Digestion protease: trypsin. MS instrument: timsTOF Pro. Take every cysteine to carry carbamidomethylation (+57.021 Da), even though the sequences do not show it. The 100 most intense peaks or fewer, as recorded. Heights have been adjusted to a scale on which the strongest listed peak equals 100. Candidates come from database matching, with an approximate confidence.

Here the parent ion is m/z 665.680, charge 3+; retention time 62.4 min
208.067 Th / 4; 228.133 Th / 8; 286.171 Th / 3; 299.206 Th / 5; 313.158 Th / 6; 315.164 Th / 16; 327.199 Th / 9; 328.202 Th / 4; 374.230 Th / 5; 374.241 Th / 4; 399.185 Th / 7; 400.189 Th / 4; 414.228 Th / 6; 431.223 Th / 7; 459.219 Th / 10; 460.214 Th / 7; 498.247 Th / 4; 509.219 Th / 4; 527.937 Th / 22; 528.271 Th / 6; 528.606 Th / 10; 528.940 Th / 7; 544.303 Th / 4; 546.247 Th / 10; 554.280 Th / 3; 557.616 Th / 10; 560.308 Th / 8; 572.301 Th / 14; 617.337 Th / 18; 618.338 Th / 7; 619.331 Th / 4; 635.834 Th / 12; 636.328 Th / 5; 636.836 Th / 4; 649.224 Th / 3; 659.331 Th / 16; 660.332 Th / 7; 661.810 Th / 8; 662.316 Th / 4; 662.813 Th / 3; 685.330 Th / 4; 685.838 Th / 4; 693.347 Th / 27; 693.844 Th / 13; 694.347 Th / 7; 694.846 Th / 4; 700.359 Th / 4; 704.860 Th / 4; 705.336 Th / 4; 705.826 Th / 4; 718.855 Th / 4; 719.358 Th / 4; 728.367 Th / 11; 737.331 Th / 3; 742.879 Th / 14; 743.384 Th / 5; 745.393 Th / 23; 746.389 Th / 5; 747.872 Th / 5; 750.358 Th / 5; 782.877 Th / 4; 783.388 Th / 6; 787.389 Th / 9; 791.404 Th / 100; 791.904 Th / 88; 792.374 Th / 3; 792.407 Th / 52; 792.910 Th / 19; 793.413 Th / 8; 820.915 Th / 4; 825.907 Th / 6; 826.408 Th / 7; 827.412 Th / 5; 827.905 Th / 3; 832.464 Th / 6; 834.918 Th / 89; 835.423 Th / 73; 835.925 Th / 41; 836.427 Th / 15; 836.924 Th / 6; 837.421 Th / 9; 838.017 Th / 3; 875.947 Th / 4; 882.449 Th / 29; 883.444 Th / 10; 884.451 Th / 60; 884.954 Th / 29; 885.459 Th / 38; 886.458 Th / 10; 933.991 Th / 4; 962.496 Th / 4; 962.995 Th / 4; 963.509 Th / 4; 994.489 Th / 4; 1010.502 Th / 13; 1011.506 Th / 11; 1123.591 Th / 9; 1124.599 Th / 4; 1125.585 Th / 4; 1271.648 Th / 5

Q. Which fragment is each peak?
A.
mz,ion
374.241,y4
560.308,y5
617.337,y6
745.393,y7
882.449,y8
1010.502,y9
1123.591,y10
635.834,y11++
693.347,y12++
742.879,y13++
791.404,y14++
834.918,y15++
884.451,y16++
933.991,y17++
962.496,y18++
228.133,b3
327.199,b4
414.228,b5
299.206,y3-H2O
728.367,y7-NH3
782.877,y14-NH3++
825.907,y15-H2O++
826.408,y15-NH3++
875.947,y16-NH3++
286.171,int. VVS
399.185,int. SPVD
459.219,int. PVDF
509.219,int. HQGW
572.301,int. PVDFL
700.359,int. PVDFLQ
328.202,b4 iso1
618.338,y6 iso1
693.844,y12++ iso1
694.347,y12++ iso2
694.846,y12++ iso3
743.384,y13++ iso1
746.389,y7 iso1
791.904,y14++ iso1
792.407,y14++ iso2
792.910,y14++ iso3
835.423,y15++ iso1
835.925,y15++ iso2
836.427,y15++ iso3
884.954,y16++ iso1
885.459,y16++ iso2
962.995,y18++ iso1
1011.506,y9 iso1
1124.599,y10 iso1

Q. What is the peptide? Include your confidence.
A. AGVVSPVDFLQHQGWGGIK
Confidence: confident
Not ruled out: none close

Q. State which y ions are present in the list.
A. y4, y5, y6, y7, y8, y9, y10, y11, y12, y13, y14, y15, y16, y17 and y18.

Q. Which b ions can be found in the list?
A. b3, b4 and b5.

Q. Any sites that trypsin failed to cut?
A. None were missed.